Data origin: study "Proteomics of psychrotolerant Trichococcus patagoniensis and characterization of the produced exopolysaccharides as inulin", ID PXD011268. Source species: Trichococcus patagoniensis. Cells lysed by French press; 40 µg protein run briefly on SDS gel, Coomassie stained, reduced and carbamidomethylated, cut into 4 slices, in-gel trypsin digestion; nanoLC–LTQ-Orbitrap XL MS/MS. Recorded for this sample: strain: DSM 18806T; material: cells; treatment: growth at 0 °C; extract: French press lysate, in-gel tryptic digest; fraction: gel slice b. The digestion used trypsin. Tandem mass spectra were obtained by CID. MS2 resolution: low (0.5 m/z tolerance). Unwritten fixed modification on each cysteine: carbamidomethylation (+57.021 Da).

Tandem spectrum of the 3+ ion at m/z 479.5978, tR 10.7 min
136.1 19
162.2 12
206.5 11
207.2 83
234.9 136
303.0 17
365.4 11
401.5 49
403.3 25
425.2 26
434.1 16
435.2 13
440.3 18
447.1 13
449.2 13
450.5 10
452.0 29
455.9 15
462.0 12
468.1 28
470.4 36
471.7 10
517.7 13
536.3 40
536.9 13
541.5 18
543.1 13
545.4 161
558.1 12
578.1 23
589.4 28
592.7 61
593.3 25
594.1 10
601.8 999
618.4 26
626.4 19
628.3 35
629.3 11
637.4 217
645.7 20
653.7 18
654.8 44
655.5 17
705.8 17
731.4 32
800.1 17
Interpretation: YAIETKAAADKQK
Conf.: 99%
Elemental formula: C63H105N17O21
Theoretical neutral mass: 1435.7671 Da
Intensity explained: 60%
Backbone bonds with an ion: 5 of 12
Protein match: Flotillin (C8U37_10422, A0A2T5INH4)
Protein positions: 330-342
Observed mass: 1435.772 Da
Marked peaks: a2+ 207.2; b2+ 234.9; y3+ 403.3; y10-H2O++ 536.3; y10++ 545.4; y5+ 589.4; y11++ 601.8; y7+ 731.4